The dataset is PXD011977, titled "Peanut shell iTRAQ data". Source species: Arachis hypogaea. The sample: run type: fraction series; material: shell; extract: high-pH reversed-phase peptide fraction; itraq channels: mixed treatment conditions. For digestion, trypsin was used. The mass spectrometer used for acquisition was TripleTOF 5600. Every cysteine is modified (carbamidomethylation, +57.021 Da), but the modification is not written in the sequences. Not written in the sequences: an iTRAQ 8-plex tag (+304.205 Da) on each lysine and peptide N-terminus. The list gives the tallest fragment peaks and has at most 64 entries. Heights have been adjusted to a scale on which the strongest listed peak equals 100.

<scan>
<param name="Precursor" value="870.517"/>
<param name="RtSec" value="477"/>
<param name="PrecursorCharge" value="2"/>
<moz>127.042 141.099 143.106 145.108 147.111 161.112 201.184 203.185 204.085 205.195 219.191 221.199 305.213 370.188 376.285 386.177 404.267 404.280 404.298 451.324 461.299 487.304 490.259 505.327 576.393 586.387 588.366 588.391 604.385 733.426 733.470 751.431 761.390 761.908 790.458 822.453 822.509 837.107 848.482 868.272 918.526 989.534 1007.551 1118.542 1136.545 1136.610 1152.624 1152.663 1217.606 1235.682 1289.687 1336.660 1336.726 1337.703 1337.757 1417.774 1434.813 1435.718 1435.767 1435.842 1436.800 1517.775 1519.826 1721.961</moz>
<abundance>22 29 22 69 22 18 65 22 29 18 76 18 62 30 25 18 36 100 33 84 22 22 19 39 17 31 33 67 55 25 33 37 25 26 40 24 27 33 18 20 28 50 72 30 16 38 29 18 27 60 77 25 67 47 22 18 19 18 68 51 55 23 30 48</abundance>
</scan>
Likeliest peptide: VTVEGQAYHK
Estimated confidence: 99%
PTMs: only the fixed ones
Calculated monoisotopic mass: 1738.9827 Da
Matched intensity: 39%
Backbone bonds with an ion: 9 of 9
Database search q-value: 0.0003
Species: Arachis hypogaea
Observed mass: 1739.019 Da
Fragment annotation: y1 +K 451.324 | y2 +H 588.366 | y3 +Y 751.431 | y6 +GQA 1007.551 | y7 +E 1136.610 | y8 +V 1235.682 | y9 +T 1336.726 | b1 +V 404.280 | b2 +T 505.327 | b3 +V 604.385 | b4 +E 733.426 | b5 +G 790.458 | b6 +Q 918.526 | b8 +AY 1152.624 | b9 +H 1289.687 | b3-H2O 586.387 | a1 376.285 | a3 576.393 | intact tag 305.213